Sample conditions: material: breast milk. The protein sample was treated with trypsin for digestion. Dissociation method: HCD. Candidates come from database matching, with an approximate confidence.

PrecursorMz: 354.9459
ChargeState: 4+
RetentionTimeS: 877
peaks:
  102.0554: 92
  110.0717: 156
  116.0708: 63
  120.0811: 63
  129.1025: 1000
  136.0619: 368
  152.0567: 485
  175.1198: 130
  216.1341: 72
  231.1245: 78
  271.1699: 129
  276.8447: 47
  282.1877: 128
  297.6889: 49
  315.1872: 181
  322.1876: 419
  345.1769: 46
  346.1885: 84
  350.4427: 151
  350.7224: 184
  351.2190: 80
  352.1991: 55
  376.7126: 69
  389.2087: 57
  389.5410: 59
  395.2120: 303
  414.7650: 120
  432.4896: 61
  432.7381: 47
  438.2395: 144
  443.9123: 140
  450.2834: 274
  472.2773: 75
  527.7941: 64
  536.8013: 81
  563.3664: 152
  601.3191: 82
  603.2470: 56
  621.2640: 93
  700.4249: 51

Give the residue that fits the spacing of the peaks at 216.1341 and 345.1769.
Peak-to-peak difference 129.0428; matches glutamate (E), residue mass 129.0426.

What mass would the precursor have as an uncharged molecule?
1415.754 Da, which is the difference m/z − 1.00728 multiplied by 4.

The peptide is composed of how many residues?
The peptide has 11 residues.

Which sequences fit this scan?
SKEEDKHLKFR
Conf.: 99%

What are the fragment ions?
m/z 102.0554: immonium E
m/z 110.0717: immonium H
m/z 120.0811: immonium F
m/z 175.1198: y1
m/z 216.1341: b2
m/z 276.8447: y6+++
m/z 282.1877: y4++
m/z 315.1872: y7+++
m/z 322.1876: y2
m/z 345.1769: b3
m/z 350.4427: precursor-H2O++++
m/z 414.7650: y6++
m/z 443.9123: y10+++
m/z 450.2834: y3
m/z 472.2773: y7++
m/z 527.7941: y8-H2O++
m/z 536.8013: y8++
m/z 563.3664: y4
m/z 601.3191: y9++
m/z 700.4249: y5

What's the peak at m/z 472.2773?
For m/z 472.2773, the assignment is y7++: the last 7 residues (DKHLKFR), charge 2+.

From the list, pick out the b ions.
b2 and b3.

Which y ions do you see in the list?
y1, y2, y3, y4, y5, y6, y7, y8, y9 and y10.